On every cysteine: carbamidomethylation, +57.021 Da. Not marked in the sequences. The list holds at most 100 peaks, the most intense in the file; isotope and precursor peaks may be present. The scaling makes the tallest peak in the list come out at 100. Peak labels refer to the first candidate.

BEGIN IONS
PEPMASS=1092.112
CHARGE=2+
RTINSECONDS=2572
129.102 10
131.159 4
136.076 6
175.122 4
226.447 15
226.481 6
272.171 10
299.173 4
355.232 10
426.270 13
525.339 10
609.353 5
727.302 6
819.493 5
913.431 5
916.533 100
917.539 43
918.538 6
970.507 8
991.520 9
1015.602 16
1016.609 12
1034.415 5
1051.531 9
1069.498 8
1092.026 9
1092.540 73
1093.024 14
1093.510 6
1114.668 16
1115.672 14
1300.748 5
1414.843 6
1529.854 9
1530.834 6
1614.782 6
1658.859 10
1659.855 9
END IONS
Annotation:
175.122,y1
272.171,y2
609.353,y5
819.493,y7
916.533,y8
1015.602,y9
1114.668,y10
1300.748,y12
1414.843,y13
1529.854,y14
1658.859,y15
355.232,b3
426.270,b4
525.339,b5
970.507,y18-NH3(2+)
1051.531,b10-H2O
299.173,internal QAV
917.539,y8 13C
918.538,y8 13C2
1016.609,y9 13C
1115.672,y10 13C
1659.855,y15 13C
Hits:
1) IIQAVEDNSVVVPPLTHVPR - 99%
PTMs: none
Calculated monoisotopic mass: 2182.2110 Da
Bonds covered: 13 of 19
Observed mass: 2182.209 Da
Order taken from the database: I1-Q3, S9-V10, P14-L15, T16-V18

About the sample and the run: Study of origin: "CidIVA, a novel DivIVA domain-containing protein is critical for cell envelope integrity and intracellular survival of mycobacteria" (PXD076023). Sample conditions: organism: Mycobacterium smegmatis; material: cell lysate immunoprecipitate; treatment: anti-FLAG pull-down; time: 12 h growth. Protein digestion was performed with trypsin. Measured on orbitrap (HCD).